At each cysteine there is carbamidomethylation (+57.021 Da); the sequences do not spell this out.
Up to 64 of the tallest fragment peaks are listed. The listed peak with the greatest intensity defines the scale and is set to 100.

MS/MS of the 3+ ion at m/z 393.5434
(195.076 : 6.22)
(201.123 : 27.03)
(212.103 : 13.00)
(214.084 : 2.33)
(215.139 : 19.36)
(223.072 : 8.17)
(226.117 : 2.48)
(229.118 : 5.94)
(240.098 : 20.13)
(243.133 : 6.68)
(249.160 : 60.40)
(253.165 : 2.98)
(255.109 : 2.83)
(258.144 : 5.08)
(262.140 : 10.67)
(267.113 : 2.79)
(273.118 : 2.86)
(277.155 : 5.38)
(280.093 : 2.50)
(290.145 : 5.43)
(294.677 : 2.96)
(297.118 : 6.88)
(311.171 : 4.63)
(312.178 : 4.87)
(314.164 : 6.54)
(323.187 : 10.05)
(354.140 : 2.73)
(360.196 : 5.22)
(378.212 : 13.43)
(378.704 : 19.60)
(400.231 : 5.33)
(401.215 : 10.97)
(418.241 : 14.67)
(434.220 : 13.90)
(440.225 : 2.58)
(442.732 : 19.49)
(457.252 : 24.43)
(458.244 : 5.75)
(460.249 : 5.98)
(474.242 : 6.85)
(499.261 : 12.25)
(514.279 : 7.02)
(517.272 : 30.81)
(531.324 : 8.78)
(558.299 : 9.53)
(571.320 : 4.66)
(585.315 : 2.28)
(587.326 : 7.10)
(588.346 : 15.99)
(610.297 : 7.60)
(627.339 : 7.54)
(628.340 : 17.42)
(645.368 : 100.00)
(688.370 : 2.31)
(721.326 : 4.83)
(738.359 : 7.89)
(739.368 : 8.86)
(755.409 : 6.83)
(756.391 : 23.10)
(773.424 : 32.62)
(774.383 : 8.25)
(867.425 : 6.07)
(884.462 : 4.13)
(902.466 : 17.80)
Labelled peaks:
262.140 → y2
418.241 → y3
531.324 → y4
588.346 → y5
294.677 → y5^2+
645.368 → y6
323.187 → y6^2+
773.424 → y7
902.466 → y8
277.155 → b2
400.231 → y3-18
401.215 → y3-17
571.320 → y5-17
628.340 → y6-17
755.409 → y7-18
378.212 → y7-18^2+
378.704 → y7-17^2+
884.462 → y8-18
442.732 → y8-18^2+
249.160 → a2
215.139 → int(IE-28)
243.133 → int(IE)
Possible peptides:
1) YIEQGGLRDK	firm
Elemental formula: C51H83N15O17; Calculated monoisotopic mass: 1177.6091 Da; Intensity explained: 54%; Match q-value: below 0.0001; From protein: H(+)-exporting diphosphatase (LMXM_30_1220, E9B1S0); Taxon: Leishmania mexicana; Order not shown by the fragments: Y1-I2, D9-K10

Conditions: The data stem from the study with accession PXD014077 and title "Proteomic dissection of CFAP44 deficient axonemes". The analysed material came from Leishmania mexicana MHOM/GT/2001/U1103. Conditions of this sample: strain: MHOM/GT/2001/U1103 Cas9 T7; material: flagellar skeletons (axonemes) of promastigotes; genotype: parental (Cas9 T7); extract: detergent- and salt-insoluble flagellar skeleton fraction. Proteins were proteolysed with trypsin. Spectra from Q Exactive, fragmentation method HCD.